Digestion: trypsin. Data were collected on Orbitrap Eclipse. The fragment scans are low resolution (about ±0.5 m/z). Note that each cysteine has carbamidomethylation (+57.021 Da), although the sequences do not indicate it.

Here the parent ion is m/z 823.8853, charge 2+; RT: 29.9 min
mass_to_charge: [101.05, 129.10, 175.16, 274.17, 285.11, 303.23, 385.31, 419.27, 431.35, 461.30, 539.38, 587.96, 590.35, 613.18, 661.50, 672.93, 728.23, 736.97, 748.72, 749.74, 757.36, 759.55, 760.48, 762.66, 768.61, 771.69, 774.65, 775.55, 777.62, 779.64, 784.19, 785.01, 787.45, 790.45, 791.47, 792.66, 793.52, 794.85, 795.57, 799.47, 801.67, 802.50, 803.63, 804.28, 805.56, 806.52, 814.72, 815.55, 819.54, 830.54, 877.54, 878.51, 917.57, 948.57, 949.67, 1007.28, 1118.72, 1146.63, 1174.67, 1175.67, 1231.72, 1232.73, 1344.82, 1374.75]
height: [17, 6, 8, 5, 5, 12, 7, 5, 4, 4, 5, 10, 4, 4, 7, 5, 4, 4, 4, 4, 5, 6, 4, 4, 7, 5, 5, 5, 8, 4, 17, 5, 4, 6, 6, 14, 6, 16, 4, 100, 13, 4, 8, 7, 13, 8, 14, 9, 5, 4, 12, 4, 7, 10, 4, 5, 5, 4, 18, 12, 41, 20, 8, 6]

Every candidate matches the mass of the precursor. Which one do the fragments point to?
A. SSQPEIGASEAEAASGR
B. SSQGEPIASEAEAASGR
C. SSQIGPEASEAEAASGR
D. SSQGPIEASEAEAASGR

(C)

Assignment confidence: confident, 99%
Assigned peaks: 1231.72 y13+, 1232.73 y13+ iso1, 1174.67 y12+, 814.72 prec-H2O++, 303.23 b3+, 877.54 y9+, 1175.67 y12+ iso1, 948.57 y10+, 587.96 y12++, 1344.82 y14+, 661.50 y7+, 790.45 y8+, 539.38 y11++, 672.93 y14++, 590.35 y6+, 949.67 y10+ iso1, 878.51 y9+ iso1, 736.97 y15++, 461.30 y5+